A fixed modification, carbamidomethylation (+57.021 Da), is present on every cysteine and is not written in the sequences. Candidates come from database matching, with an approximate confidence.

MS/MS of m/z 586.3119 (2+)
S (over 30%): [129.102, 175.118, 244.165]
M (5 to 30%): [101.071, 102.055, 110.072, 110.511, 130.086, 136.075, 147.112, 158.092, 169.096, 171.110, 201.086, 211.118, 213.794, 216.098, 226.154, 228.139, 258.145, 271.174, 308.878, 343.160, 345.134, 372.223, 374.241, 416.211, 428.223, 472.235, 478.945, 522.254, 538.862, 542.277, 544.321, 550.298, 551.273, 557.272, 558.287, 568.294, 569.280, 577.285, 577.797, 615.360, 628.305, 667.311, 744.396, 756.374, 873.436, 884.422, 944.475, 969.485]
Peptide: ARAEEAAGQLR
Probability correct: 0.99
Modifications: none; Chemical formula: C47H82N18O17; Calculated monoisotopic mass: 1170.6105 Da; Cleavages seen: 8 of 10; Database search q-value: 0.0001; Protein: Retinol dehydrogenase 14 (Rdh14, Q9ERI6); Residues: 79-89; Species: Mus musculus
Peak annotations: {"Imm-Q": 101.071, "Imm-E": 102.055, "y1-NH3": 158.092, "y1": 175.118, "b2-NH3": 211.118, "y2-NH3": 271.174, "b4": 428.223, "y10-NH3^2+": 542.277, "y5": 544.321, "b5": 557.272, "parent-NH3^2+": 577.797, "y6": 615.360, "b6": 628.305, "y7": 744.396, "b8": 756.374, "y8": 873.436, "b9": 884.422, "y9": 944.475}

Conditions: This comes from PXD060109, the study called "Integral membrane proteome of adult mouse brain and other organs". The origin of the sample is Mus musculus. Sample conditions: genotype: wild type; material: spleen; extract: integral membrane fraction (carbonate-extracted); time: adult. Digestion of the proteins employed trypsin.